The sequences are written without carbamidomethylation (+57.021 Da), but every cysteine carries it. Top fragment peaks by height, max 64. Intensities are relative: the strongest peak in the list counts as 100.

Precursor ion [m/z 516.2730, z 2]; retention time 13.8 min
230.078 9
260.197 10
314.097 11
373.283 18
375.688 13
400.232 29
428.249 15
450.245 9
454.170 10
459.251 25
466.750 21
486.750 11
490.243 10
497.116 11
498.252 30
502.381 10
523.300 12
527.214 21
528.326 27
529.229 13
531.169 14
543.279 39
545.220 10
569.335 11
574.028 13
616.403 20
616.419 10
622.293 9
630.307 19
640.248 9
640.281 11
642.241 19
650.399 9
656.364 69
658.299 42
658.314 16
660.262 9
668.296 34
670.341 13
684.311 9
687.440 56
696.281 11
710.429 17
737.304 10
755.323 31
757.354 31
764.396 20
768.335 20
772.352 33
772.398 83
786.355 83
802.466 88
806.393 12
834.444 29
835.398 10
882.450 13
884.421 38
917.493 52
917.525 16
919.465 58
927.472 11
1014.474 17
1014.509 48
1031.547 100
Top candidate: NDDADKLIK
Reliability: 99%
Next best: none close
Modifications: none
Calculated monoisotopic mass: 1030.5295 Da
Bond coverage: 7 of 8
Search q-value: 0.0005
Measured neutral mass: 1030.531 Da
Ion assignments:
- 230.08: b2+
- 260.20: y2+
- 373.28: y3+
- 428.25: ADKL internal
- 450.25: y8-H2O++
- 459.25: y8++
- 531.17: b5+
- 616.40: y5+
- 642.24: b6-NH3+
- 687.44: y6+
- 755.32: b7-NH3+
- 772.35: b7+
- 802.47: y7+
- 917.49: y8+

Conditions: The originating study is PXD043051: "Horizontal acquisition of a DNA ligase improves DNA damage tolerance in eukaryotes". Organism of origin: Adineta vaga. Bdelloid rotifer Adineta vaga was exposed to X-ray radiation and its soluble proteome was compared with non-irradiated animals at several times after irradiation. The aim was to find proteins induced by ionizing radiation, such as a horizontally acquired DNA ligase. Recorded for this sample: material: whole animal soluble protein extract. Proteolytic enzyme: trypsin. Mass spectrometer used: timsTOF Pro.